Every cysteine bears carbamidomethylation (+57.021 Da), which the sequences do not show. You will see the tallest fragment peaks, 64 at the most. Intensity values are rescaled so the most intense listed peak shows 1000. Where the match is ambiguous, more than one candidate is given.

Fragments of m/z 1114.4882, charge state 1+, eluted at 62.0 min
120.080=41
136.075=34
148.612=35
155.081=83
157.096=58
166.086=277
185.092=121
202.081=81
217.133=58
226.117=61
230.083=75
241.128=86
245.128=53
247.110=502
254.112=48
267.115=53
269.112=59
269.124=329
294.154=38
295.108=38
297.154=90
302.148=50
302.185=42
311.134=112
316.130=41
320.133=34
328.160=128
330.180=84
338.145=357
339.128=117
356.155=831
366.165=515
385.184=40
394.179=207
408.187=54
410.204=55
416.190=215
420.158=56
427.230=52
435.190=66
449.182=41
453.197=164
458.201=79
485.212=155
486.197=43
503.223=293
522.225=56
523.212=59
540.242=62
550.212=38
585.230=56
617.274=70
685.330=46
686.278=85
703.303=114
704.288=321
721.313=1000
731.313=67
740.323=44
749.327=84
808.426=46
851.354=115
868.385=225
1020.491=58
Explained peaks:
120.080  Imm-F
136.075  Imm-Y
155.081  int. PG
157.096  int. SP-CO
185.092  int. SP
202.081  int. NS
217.133  int. FP-CO
245.128  int. FP
247.110  b2
267.115  int. M[Oxidation]F-CO
269.112  y2
269.124  int. PGN
295.108  int. M[Oxidation]F
302.148  int. FPG
330.180  b3-CH4SO
356.155  int. PGNS
366.165  y3
394.179  b3
416.190  int. FPGN
427.230  b4-CH4SO
449.182  int. M[Oxidation]FPG
453.197  y4
540.242  int. PGNSPS
550.212  y5-NH3
685.330  b7-CH4SO
703.303  y7-H2O
704.288  y7-NH3
721.313  y7
731.313  b7-H2O
749.327  b7
851.354  y8-NH3
868.385  y8
Possible peptides:
1. VM[Oxidation]FPGNSPSY (0.99)
Elemental formula: C50H71N11O16S; Backbone bonds with an ion: 5 of 9; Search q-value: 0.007; Protein: Serine/threonine-protein phosphatase 4 regulatory subunit 2 (PPP4R2, Q9NY27); Residues: 153-162; Precursor neutral mass: 1113.481 Da

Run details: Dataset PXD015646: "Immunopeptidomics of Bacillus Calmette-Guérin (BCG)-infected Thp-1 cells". Sample conditions: organism: Homo sapiens infected with Mycobacterium bovis BCG; strain: THP-1; material: macrophage-like cells (PMA-differentiated); treatment: infection with BCG-GFP; extract: HLA class I-bound peptides (W6/32 immunoprecipitation); fraction: pooled odd HPLC fractions. Keep in mind that nobody digested this sample with a protease before measuring it. Measurements were performed with Orbitrap Fusion Lumos as the instrument.